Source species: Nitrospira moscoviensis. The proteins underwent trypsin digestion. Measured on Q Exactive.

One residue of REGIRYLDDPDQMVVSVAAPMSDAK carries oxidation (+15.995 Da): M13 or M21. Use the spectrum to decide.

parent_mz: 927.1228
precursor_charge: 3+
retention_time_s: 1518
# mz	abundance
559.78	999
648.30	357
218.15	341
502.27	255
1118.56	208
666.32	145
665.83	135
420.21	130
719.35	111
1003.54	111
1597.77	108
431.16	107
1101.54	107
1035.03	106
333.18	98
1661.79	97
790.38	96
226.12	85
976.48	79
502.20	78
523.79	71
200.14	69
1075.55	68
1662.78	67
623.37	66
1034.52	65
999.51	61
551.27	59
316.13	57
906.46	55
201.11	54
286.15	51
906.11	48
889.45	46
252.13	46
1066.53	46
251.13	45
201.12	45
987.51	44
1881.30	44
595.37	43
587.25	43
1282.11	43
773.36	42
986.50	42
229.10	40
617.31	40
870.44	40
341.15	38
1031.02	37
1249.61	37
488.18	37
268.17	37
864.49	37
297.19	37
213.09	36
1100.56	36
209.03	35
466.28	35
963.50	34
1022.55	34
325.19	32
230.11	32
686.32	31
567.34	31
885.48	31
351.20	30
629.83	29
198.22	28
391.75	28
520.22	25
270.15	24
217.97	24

The signal assigned to y6 at 648.30, y7 at 719.35 and y8 at 790.38 is compatible with M13 and not with M21. REGIRYLDDPDQM(ox)VVSVAAPMSDAK, modified at M13.

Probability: 99%
Marked peaks: 200.14 [y2-H2O], 201.11 [internal PM-CO], 201.12 [y2-NH3], 213.09 [internal DP], 218.15 [y2], 229.10 [internal PM], 286.15 [b2], 316.13 [internal PMS], 333.18 [y3], 341.15 [internal PDQ], 420.21 [y4], 431.16 [internal PMSD], 488.18 [internal PDQM(ox)], 502.20 [internal PMSDA], 502.27 [b8²⁺], 551.27 [b9-NH3²⁺], 559.78 [b9²⁺], 587.25 [internal PDQM(ox)V], 648.30 [y6], 665.83 [b11²⁺], 666.32 [b11²⁺ iso1], 686.32 [internal PDQM(ox)VV], 719.35 [y7], 773.36 [y8-NH3], 790.38 [y8], 889.45 [y9], 976.48 [y10], 986.50 [b8-NH3], 987.51 [b8-NH3 iso1], 1003.54 [b8], 1031.02 [b18²⁺], 1066.53 [b19²⁺], 1075.55 [y11], 1100.56 [b9-H2O], 1101.54 [b9-NH3], 1118.56 [b9], 1661.79 [y16]